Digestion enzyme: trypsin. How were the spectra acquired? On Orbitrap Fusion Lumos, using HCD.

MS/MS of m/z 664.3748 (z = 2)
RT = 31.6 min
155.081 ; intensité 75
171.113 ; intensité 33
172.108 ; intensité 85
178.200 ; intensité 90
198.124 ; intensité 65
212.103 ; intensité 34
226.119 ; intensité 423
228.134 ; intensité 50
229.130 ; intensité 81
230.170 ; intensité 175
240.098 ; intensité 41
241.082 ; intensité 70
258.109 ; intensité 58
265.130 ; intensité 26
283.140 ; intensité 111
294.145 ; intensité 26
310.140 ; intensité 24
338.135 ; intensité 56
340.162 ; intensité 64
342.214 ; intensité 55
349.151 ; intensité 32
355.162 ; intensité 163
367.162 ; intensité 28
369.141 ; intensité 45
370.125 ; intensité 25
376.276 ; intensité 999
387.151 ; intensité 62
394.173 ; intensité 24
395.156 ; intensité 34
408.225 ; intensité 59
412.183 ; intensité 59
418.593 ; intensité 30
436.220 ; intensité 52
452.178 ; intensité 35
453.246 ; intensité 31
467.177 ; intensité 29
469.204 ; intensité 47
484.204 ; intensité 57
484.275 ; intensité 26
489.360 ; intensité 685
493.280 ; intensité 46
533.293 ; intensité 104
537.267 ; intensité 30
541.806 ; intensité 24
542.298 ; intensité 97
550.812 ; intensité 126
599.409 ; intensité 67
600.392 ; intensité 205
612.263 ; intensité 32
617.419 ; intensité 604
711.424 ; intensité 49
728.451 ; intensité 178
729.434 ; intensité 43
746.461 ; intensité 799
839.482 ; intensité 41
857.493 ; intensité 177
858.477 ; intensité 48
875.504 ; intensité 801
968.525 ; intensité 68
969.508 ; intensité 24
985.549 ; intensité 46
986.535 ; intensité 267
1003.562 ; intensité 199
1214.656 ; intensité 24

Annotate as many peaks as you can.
[(376.276, "y(1) +K(tmt)"), (489.360, "y(2) +I"), (617.419, "y(3) +Q"), (746.461, "y(4) +E"), (875.504, "y(5) +E"), (1003.562, "y(6) +Q"), (550.812, "y(7)(2+) +P"), (1214.656, "y(9) +GG"), (171.113, "b(2) +LG"), (228.134, "b(3) +G"), (453.246, "b(5) +PQ"), (599.409, "y(3)-18"), (600.392, "y(3)-17"), (728.451, "y(4)-18"), (729.434, "y(4)-17"), (857.493, "y(5)-18"), (858.477, "y(5)-17"), (985.549, "y(6)-18"), (986.535, "y(6)-17"), (493.280, "y(6)-18(2+)"), (541.806, "y(7)-18(2+)"), (542.298, "y(7)-17(2+)"), (436.220, "b(5)-17"), (155.081, "int GP"), (198.124, "int PQ-28"), (212.103, "int GGP"), (226.119, "int PQ"), (240.098, "int QE-18"), (258.109, "int QE"), (283.140, "int GPQ"), (340.162, "int GGPQ"), (355.162, "int PQE"), (369.141, "int QEE-18"), (387.151, "int QEE"), (412.183, "int GPQE"), (484.204, "int PQEE"), (612.263, "int PQEEQ"), (230.170, "whole tag")]

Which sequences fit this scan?
1. LGGPQEEQIK(tmt)	almost certain, 99%

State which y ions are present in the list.
y1, y2, y3, y4, y5, y6, y7 and y9.

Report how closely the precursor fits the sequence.
The calculated value is m/z 664.3746, and the resulting error is +0.3 ppm.